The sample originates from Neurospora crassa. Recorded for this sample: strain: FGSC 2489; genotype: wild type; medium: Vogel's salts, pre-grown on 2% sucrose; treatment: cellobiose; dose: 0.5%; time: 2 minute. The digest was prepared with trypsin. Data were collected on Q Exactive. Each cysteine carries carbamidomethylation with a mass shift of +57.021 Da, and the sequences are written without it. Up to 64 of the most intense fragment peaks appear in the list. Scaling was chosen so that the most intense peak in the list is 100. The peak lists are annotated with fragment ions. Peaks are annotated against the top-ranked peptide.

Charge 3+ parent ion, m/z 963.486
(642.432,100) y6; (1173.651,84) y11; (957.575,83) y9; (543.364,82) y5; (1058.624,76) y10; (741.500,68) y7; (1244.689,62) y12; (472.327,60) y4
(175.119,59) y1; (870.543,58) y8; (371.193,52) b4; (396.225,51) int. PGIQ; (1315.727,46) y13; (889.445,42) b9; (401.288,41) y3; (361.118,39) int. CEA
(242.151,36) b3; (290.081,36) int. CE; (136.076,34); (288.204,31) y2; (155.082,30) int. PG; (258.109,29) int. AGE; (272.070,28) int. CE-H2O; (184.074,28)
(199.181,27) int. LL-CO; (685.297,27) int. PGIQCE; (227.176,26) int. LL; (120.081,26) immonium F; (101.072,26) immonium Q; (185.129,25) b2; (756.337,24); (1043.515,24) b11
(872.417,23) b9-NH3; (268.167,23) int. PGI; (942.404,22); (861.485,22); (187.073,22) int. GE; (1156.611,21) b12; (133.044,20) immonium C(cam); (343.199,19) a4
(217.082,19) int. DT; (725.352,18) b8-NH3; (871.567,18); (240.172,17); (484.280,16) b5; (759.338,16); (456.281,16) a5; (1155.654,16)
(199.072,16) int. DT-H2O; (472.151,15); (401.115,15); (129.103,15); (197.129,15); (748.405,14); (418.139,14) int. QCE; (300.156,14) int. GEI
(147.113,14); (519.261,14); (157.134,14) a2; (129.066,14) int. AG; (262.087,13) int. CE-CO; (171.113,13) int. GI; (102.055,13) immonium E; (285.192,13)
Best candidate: LAGEISGNFPGIQCEAADTSEVVAALLR, 0.99
Mods: only the fixed ones
Chemical formula: C124H202N34O43S
Calculated mass: 2887.4386 Da
Share of listed intensity explained: 84%
Backbone bonds with an ion: 20 of 27
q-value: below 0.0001
Source protein: Nucleolar protein 56 (NCU06943, Q7S0H3)
Residues: 105-132
Species: Neurospora crassa